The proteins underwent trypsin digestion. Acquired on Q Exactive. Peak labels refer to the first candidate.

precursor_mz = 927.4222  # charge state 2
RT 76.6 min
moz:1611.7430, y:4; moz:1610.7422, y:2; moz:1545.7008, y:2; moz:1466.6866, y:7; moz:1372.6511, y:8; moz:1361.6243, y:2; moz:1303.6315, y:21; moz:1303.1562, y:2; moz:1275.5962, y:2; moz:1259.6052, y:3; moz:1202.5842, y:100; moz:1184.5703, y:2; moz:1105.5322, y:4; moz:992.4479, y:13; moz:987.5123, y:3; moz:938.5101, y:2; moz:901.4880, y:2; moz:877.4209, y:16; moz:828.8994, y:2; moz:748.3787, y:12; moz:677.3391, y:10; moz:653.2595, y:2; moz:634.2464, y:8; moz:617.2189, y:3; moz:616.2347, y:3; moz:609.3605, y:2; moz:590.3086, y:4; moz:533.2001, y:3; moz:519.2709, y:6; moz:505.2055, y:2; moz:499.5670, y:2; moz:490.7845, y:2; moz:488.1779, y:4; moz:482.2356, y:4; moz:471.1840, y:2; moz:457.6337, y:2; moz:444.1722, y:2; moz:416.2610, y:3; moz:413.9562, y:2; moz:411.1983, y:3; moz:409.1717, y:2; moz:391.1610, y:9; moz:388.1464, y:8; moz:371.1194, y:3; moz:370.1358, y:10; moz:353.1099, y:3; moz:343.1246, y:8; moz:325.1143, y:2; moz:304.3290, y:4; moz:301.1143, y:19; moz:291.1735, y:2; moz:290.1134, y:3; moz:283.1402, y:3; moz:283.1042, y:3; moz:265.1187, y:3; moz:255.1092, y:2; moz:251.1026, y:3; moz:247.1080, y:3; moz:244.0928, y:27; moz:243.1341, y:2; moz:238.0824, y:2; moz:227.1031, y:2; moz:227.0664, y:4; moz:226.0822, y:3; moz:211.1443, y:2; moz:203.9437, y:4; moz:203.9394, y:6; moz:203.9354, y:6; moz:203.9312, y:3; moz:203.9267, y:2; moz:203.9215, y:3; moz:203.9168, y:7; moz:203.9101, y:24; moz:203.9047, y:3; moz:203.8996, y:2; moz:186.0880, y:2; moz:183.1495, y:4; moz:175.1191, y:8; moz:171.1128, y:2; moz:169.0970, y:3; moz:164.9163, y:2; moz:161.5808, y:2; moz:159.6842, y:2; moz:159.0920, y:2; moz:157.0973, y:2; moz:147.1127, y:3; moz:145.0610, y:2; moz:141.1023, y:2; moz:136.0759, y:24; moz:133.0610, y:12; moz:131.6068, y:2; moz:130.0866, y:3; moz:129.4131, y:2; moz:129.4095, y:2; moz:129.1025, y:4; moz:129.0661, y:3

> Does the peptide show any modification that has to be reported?
No modification to report.

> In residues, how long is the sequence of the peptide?
The peptide has 17 residues.

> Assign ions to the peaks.
y11	1202.5842
b2	244.0928
Imm-Y	136.0759
y12	1303.6315
b3	301.1143
y8	877.4209
y9	992.4479
y7	748.3787
y6	677.3391
b4-H2O	370.1358
y1	175.1191
b6-H2O	634.2464
b4	388.1464
y13	1466.6866
y4	519.2709
b2-NH3	227.0664
y5	590.3086
y10	1105.5322
y15 iso1	1611.7430
internal-PL-CO	183.1495
internal-YT	265.1187
internal-SY	251.1026
y3	416.2610
b5-H2O	533.2001
b2-H2O	226.0822
b3-H2O	283.1042
b4-NH3	371.1194
internal-YT-H2O	247.1080
internal-GSYT	409.1717
y11-H2O	1184.5703
internal-QG	186.0880
y15	1610.7422
internal-PL	211.1443
internal-GS	145.0610

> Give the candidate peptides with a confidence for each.
DQGSYTPLDEASACLQR (0.99)

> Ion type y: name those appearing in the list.
y1, y3, y4, y5, y6, y7, y8, y9, y10, y11, y12, y13 and y15.

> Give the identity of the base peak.
At m/z 1202.5842 the ion is y11, which denotes the last 11 residues (PLDEASACLQR), charge 1+.